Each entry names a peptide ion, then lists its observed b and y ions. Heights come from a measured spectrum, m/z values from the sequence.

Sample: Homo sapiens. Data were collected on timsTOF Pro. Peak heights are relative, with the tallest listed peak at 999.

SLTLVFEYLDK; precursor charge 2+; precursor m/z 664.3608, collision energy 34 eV
262.14 538 y2 / 302.17 867 b3 /
667.33 944 y5 / 790.43 263 b7 /
814.40 615 y6 / 913.47 999 y7 /
1026.55 110 y8 / 1127.60 406 y9

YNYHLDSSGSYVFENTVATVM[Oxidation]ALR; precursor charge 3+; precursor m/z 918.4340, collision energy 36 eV
278.11 462 b2 / 288.20 416 y2 /
353.70 538 y6++ / 359.24 484 y3 /
389.22 674 y7++ / 438.75 999 y8++ /
441.18 560 b3 / 506.28 916 y4 /
519.22 545 b9++ / 546.30 265 y10++ /
578.24 431 b4 / 605.34 749 y5 /
644.27 696 b11++ / 684.35 484 y12++ /
691.32 83 b5 / 693.80 719 b12++ /
706.39 779 y6 / 733.89 265 y13++ /
767.34 696 b13++ / 777.43 855 y7 /
806.35 356 b6 / 831.86 431 b14++ /
876.50 507 y8 / 888.88 590 b15++ /
893.38 303 b7 / 939.40 568 b16++ /
977.54 462 y9 / 980.41 379 b8 /
988.94 447 b17++ / 1024.46 681 b18++ /
1037.43 272 b9 / 1074.98 530 b19++ /
1091.59 500 y10 / 1124.46 174 b10 /
1124.51 379 b20++ / 1220.63 265 y11 /
1233.55 462 b22++ / 1287.53 310 b11 /
1367.70 288 y12 / 1386.60 386 b12 /
1466.77 348 y13 / 1662.71 363 b14

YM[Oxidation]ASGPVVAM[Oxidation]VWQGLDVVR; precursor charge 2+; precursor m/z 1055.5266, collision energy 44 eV
311.11 858 b2 / 382.14 128 b3 /
469.18 282 b4 / 488.28 692 y4 /
526.20 359 b5 / 623.25 781 b6 /
658.39 269 y6 / 722.32 730 b7 /
786.45 307 y7 / 821.39 448 b8 /
892.42 999 b9 / 972.53 935 y8 /
1039.46 141 b10 / 1071.59 410 y9 /
1218.63 320 y10 / 1289.67 282 y11 /
1388.74 768 y12

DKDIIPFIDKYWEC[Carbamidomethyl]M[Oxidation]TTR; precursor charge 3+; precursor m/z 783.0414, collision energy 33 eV
244.13 279 b2 / 276.17 223 y2 /
359.16 264 b3 / 472.24 380 b4 /
585.32 999 b5 / 645.78 320 y9++ /
682.38 208 b6 / 684.28 254 y5 /
703.30 335 y10++ / 759.84 416 y11++ /
813.32 137 y6 / 881.90 609 y13++ /
938.44 254 y14++ / 994.98 294 y15++ /
999.40 112 y7 / 1052.50 320 y16++ /
1162.47 243 y8

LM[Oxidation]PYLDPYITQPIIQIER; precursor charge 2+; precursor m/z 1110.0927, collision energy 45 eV
261.13 763 b2 / 304.16 709 y2 /
358.18 967 b3 / 417.25 644 y3 /
521.24 634 b4 / 545.30 752 y4 /
634.33 956 b5 / 658.39 236 y5 /
749.35 913 b6 / 868.53 269 y7 /
996.58 290 y8 / 1009.47 247 b8 /
1097.63 247 y9 / 1122.55 129 b9 /
1351.66 279 b11 / 1373.78 226 y11 /
1470.83 999 y12 / 1585.86 473 y13

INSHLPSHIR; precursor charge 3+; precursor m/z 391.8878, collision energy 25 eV
228.13 189 b2 / 288.20 297 y2 /
425.26 297 y3 / 452.23 340 b4 /
512.29 194 y4 / 530.79 356 y9++ /
565.31 59 b5 / 609.35 999 y5 /
722.43 265 y6

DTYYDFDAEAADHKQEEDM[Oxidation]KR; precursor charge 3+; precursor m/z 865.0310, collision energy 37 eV
380.15 735 b3 / 450.25 401 y3 /
476.21 999 y7++ / 543.21 108 b4 /
608.79 940 y9++ / 658.24 372 b5 /
737.34 607 y12++ / 801.86 656 y13++ /
837.38 470 y14++ / 894.89 588 y15++ /
920.33 519 b7 / 951.42 392 y7 /
968.43 696 y16++ / 1025.94 460 y17++ /
1079.52 215 y8 / 1107.47 372 y18++ /
1189.01 500 y19++ / 1262.48 617 b11

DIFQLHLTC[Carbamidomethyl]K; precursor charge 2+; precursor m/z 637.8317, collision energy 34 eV
229.12 905 b2 / 307.14 564 y2 /
408.19 599 y3 / 504.25 681 b4 /
521.28 247 y4 / 658.33 999 y5 /
754.39 576 b6 / 771.42 905 y6 /
867.47 423 b7 / 899.48 118 y7 /
968.52 599 b8 / 1046.55 835 y8

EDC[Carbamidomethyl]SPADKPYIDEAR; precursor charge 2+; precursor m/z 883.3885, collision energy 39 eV
246.16 289 y2 / 375.20 999 y3 /
405.11 259 b3 / 490.23 177 y4 /
492.14 183 b4 / 603.31 279 y5 /
660.23 228 b6 / 775.26 213 b7 /
863.43 365 y7 / 903.35 238 b8 /
991.52 127 y8 / 1106.55 188 y9 /
1177.58 122 y10 / 1274.64 167 y11 /
1391.58 112 b12

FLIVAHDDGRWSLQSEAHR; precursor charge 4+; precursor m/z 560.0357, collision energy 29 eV
261.16 678 b2 / 374.24 624 b3 /
383.21 812 y3 / 512.26 428 y4 /
599.29 963 y5 / 635.33 553 y10++ /
663.84 999 y11++ / 699.35 419 b12++ /
721.35 633 y12++ / 727.35 571 y6 /
778.86 919 y13++ / 840.43 392 y7 /
847.39 696 y14++ / 863.44 268 b15++ /
882.91 883 y15++ / 911.46 455 b8 /
927.46 89 y8 / 932.45 705 y16++ /
1113.54 401 y9 / 1310.66 223 b11

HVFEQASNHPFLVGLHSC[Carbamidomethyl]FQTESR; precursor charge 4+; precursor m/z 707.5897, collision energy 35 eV
237.13 741 b2 / 262.15 503 y2 /
384.20 297 b3 / 391.19 709 y3 /
400.19 683 b7++ / 464.20 967 y7++ /
492.24 522 y4 / 513.25 348 b4 /
525.74 483 b9++ / 576.25 999 y9++ /
620.30 696 y5 / 632.79 425 y10++ /
641.30 354 b5 / 647.80 451 b11++ /
661.30 419 y11++ / 704.34 477 b12++ /
710.84 425 y12++ / 712.34 393 b6 /
753.88 277 b13++ / 767.37 954 y6 /
767.38 786 y13++ / 782.39 993 b14++ /
799.37 406 b7 / 838.93 812 b15++ /
840.91 535 y14++ / 889.44 819 y15++ /
913.42 967 b8 / 927.40 509 y7 /
950.98 387 b17++ / 957.97 477 y16++ /
1014.43 921 y8 / 1050.48 303 b9 /
1058.51 393 y18++ / 1094.02 322 y19++ /
1104.53 303 b19++ / 1151.49 239 y9 /
1158.05 297 y20++ / 1264.57 470 y10 /
1321.60 354 y11 / 1420.66 84 y12 /
1680.82 64 y14

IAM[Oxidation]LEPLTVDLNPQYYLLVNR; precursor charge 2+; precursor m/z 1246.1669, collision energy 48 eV
289.16 266 y2 / 332.16 279 b3 /
388.23 237 y3 / 445.25 404 b4 /
501.31 179 y4 / 574.29 999 b5 /
614.40 254 y5 / 671.34 229 b6 /
777.46 279 y6 / 784.43 179 b7 /
885.48 258 b8 / 940.53 162 y7 /
984.54 279 b9 / 1068.58 92 y8 /
1165.64 83 y9 / 1212.65 183 b11 /
1279.68 42 y10 / 1326.70 212 b12 /
1392.76 137 y11 / 1507.79 46 y12 /
1551.81 58 b14